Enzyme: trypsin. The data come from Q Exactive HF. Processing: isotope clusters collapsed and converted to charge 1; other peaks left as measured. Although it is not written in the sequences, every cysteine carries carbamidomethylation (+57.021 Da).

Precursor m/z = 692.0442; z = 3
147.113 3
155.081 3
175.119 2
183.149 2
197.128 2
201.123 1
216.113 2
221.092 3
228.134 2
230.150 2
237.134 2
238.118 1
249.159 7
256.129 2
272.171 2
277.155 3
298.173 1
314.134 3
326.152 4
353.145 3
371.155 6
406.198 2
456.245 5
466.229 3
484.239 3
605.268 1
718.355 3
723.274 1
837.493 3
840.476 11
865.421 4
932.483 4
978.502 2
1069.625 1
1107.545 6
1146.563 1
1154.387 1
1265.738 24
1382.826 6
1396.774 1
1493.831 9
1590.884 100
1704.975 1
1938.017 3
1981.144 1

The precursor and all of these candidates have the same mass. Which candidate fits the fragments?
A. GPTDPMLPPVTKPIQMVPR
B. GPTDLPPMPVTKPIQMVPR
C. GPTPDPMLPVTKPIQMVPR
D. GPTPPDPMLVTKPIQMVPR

Answer B: GPTDLPPMPVTKPIQMVPR. Totals of matched b and y ions: 8 for A, 12 for B, 7 for C and 6 for D.

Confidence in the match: secure
Matched peaks: 155.081 -> b(2), 175.119 -> y(1), 197.128 -> int(PV), 201.123 -> int(VT), 228.134 -> a(3), 230.150 -> int(TK), 238.118 -> b(3)-18, 256.129 -> b(3), 272.171 -> y(2), 298.173 -> int(PVT), 314.134 -> int(PTD), 326.152 -> int(PPM), 353.145 -> b(4)-18, 371.155 -> b(4), 456.245 -> a(5), 466.229 -> b(5)-18, 484.239 -> b(5), 840.476 -> y(7), 1069.625 -> y(9), 1265.738 -> y(11), 1396.774 -> y(12), 1493.831 -> y(13), 1590.884 -> y(14)